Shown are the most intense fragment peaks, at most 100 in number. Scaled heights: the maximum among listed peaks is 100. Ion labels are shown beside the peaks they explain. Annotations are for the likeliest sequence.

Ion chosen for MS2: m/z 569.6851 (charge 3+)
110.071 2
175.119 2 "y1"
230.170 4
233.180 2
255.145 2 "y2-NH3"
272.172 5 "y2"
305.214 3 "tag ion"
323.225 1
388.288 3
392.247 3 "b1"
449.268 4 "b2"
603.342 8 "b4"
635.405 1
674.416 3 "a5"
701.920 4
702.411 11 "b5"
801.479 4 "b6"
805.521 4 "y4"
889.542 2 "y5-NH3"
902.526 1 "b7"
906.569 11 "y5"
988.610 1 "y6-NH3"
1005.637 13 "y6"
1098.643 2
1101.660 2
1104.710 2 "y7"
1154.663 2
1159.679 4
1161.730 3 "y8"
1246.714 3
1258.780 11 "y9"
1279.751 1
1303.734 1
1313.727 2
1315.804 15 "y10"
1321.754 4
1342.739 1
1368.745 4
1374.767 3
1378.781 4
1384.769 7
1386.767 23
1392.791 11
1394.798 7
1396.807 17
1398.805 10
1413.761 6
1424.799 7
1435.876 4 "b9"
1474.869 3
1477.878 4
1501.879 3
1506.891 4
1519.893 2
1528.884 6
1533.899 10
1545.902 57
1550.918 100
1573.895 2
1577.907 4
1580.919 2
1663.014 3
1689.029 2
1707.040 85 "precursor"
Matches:
#1 [TMTpro]-SGPGVVTTK[TMTpro]PR: 99%
Backbone bonds with an ion: 9 of 10
Protein: Microtubule-associated protein 1S (Map1s, P0C5W1)

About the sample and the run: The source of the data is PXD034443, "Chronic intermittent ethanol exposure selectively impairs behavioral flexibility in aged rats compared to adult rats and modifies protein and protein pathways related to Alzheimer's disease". This sample is of Rattus norvegicus origin. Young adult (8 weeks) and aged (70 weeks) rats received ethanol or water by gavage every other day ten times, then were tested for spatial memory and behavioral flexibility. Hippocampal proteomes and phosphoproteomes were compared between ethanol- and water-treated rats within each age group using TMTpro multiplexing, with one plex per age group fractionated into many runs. Sample conditions: material: hippocampus; time: young adult (8 weeks old at start); tmt mix: ethanol gavage and water gavage rats; fraction: 12. enzyme=trypsin. Instrument for these spectra: Q Exactive HF.